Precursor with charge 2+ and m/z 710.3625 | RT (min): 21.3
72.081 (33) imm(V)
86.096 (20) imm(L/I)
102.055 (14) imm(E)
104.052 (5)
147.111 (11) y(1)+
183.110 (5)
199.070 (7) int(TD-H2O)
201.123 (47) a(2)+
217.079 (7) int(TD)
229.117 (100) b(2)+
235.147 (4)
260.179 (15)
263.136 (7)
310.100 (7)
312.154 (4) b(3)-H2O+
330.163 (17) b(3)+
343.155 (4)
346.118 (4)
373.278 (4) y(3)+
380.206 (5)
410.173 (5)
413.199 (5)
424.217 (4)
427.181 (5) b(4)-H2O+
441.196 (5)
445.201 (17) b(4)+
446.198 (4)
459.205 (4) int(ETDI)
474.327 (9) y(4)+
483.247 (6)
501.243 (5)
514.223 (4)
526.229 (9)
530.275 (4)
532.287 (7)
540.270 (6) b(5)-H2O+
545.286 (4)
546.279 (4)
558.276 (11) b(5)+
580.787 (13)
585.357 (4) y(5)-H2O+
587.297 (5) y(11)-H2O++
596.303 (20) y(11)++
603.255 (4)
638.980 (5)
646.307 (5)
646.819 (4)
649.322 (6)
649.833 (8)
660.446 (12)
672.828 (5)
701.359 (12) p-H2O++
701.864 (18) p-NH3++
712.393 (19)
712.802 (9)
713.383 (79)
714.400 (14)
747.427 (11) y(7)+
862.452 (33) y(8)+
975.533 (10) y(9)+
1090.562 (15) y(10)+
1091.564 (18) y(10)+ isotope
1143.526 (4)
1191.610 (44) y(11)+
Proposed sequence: VETDIDSGETILK 0.99
Chemical formula: C60H102N14O25
Theoretical neutral mass: 1418.7141 Da
Source protein: Elongation factor G (fusA, G4T3R0)
Organism: Methylotuvimicrobium alcaliphilum
Precursor neutral mass: 1418.710 Da

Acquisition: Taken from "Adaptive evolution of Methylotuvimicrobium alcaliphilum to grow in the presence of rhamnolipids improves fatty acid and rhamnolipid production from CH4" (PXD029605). Sample source (organism): Methylotuvimicrobium alcaliphilum 20Z. Batch cultures in 10 ml Pi medium (3% NaCl) under methane:air at 30°C; cells harvested at 24 and 48 h, stored at −80°C; whole-proteome digestion and LC-MS/MS per published protocol; label-free NSAF quantification. Sample conditions: material: cells; medium: Pi medium with methane. Cleaved with trypsin. Note that the instrument was 6550 iFunnel Q-TOF LC/MS.